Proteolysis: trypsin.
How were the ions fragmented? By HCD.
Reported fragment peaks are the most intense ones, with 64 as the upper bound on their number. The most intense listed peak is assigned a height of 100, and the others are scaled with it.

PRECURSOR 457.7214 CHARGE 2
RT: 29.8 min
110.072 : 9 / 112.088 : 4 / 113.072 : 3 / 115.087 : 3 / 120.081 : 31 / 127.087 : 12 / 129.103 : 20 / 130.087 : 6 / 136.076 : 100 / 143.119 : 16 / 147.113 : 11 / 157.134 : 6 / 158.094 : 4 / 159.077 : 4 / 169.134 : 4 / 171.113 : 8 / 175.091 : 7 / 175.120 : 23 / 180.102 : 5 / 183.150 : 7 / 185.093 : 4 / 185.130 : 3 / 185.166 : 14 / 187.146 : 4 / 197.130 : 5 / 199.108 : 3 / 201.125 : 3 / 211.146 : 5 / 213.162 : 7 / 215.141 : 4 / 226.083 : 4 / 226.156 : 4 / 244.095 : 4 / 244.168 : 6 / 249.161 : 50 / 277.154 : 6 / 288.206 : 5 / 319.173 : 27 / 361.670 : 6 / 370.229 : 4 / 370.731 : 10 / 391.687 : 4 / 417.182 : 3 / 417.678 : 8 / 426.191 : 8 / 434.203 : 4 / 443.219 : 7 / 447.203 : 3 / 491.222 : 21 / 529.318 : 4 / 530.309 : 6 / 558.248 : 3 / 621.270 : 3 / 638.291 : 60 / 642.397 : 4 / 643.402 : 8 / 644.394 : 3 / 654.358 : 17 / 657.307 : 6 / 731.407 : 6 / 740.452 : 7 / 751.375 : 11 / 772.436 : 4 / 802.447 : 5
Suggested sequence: YLFGDGSR
Match probability: 99%
Other contenders: none
Elemental formula: C41H59N11O13; Precursor error: -1.2 ppm; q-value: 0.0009; Order not shown by the fragments: G6-S7
What each peak is:
175.120,y1
319.173,y3
434.203,y4
491.222,y5
638.291,y6
751.375,y7
277.154,b2
158.094,y1-NH3
621.270,y6-NH3
249.161,a2
112.088,imm. R-NH3
120.081,imm. F
136.076,imm. Y